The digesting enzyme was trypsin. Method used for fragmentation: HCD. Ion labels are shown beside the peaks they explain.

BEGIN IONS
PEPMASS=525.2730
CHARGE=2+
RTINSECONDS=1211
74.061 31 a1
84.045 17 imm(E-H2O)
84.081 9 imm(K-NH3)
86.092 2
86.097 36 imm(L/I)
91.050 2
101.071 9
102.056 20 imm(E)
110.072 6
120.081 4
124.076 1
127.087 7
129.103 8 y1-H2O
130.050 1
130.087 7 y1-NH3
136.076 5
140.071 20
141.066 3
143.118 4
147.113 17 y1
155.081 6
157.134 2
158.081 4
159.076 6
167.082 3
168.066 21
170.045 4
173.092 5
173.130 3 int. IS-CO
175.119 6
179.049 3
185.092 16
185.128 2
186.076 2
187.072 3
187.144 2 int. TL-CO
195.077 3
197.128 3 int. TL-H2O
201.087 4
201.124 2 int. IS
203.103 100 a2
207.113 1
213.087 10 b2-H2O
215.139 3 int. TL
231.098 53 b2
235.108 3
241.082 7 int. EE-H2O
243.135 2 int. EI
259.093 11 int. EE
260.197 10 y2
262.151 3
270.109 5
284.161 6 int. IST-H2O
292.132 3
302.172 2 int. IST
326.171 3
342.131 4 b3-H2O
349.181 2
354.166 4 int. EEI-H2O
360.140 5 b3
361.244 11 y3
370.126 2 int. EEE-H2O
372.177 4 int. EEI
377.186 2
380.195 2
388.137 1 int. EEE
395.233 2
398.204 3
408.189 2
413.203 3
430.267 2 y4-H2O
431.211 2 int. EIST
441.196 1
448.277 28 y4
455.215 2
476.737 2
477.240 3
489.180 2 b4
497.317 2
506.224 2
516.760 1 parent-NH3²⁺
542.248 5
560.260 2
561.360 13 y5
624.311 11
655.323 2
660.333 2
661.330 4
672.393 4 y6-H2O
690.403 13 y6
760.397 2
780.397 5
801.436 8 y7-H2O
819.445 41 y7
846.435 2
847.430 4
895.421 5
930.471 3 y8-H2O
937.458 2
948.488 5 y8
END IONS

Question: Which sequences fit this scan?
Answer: TEEEISTLK
Posterior probability: 99%

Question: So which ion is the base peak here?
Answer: Assignment for m/z 203.103: a2, i.e. the first 2 residues (TE), charge 1+, minus CO.

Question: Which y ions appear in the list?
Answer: y1, y2, y3, y4, y5, y6, y7 and y8.

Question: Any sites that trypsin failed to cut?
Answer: No missed cleavages.